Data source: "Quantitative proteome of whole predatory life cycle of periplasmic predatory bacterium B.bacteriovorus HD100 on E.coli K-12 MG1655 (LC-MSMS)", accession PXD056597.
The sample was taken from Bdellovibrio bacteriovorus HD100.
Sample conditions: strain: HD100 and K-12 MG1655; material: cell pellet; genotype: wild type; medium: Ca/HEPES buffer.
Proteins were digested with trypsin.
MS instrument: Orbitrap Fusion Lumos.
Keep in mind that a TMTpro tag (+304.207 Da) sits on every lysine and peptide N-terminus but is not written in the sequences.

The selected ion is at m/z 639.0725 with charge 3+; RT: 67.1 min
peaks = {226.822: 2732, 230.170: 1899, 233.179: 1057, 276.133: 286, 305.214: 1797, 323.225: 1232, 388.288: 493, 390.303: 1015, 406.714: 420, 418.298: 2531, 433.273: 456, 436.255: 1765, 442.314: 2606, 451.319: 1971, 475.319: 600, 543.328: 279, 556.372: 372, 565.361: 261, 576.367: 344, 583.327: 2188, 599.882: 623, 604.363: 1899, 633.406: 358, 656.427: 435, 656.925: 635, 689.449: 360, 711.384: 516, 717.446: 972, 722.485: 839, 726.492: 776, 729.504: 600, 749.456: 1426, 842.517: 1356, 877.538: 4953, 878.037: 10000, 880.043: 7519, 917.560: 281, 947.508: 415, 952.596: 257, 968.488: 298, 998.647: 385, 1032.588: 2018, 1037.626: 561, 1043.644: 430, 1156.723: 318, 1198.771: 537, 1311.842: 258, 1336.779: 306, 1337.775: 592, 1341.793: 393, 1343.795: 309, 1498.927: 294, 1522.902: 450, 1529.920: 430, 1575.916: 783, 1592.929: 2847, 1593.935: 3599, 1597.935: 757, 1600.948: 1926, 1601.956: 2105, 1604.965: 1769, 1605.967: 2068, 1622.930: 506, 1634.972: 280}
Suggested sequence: LGEISLDKK
Estimated probability: 0.99
Mods: only the fixed ones; Calculated mass: 1914.1971 Da; Error: -0.8 ppm; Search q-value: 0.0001; Protein: Branched-chain amino acid transport system substrate-binding protein (livJ, Q6MGQ1); Neutral mass: 1914.196 Da
Labelled peaks:
mz,ion
442.314,y2^2+
418.298,b1
1032.588,b7
451.319,y1
604.363,b3
305.214,whole tag
749.456,y8^2+
390.303,a1
717.446,b4
656.925,y6^2+ isotope
599.882,y5^2+
475.319,b2
1198.771,y5
656.427,y6^2+
998.647,y3
556.372,y4^2+
689.449,a4
576.367,a3
917.560,b6
1311.842,y6